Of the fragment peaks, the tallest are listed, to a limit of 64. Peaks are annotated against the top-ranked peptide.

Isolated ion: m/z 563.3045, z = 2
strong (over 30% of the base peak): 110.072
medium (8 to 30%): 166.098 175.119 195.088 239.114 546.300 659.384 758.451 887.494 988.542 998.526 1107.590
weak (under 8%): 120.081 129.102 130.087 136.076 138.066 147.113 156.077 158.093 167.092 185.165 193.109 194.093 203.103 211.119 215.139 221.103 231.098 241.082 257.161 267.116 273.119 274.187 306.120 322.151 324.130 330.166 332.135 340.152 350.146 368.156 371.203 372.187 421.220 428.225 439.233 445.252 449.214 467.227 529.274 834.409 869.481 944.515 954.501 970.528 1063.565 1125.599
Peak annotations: 110.07 imm. H; 158.09 y1-NH3; 175.12 y1; 203.10 internal-TE-CO; 211.12 a2; 215.14 internal-IT; 221.10 b2-H2O; 231.10 internal-TE; 239.11 b2; 257.16 y2-NH3; 273.12 internal-TGN; 274.19 y2; 330.17 internal-TEV; 350.15 b3-H2O; 368.16 b3; 371.20 y3-NH3; 372.19 internal-TGNV; 428.23 y4-NH3; 439.23 a4; 445.25 y4; 449.21 b4-H2O; 467.23 b4; 529.27 y5-NH3; 546.30 y5; 659.38 y6; 758.45 y7; 834.41 b8-H2O; 869.48 y8-H2O; 887.49 y8; 970.53 y9-H2O; 988.54 y9; 1125.60 p
Leading candidate: HTEVITGNVR [99%]
Elemental formula: C47H80N16O16
Calculated monoisotopic mass: 1124.5938 Da
Matched intensity: 74%
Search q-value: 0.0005
Measured neutral mass: 1124.594 Da
Order taken from the database: G7-N8

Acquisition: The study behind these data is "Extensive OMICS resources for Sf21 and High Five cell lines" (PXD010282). The study's record names Spodoptera frugiperda and Trichoplusia ni. The sample: strain: Sf21; material: cells; extract: tryptic peptides, high pH reversed-phase prefractionated; method: MaxQuant Andromeda peak list, HCD FTMS. Proteolytic enzyme: trypsin. Where isotope peaks gave a fragment's charge, it was converted to its singly charged m/z.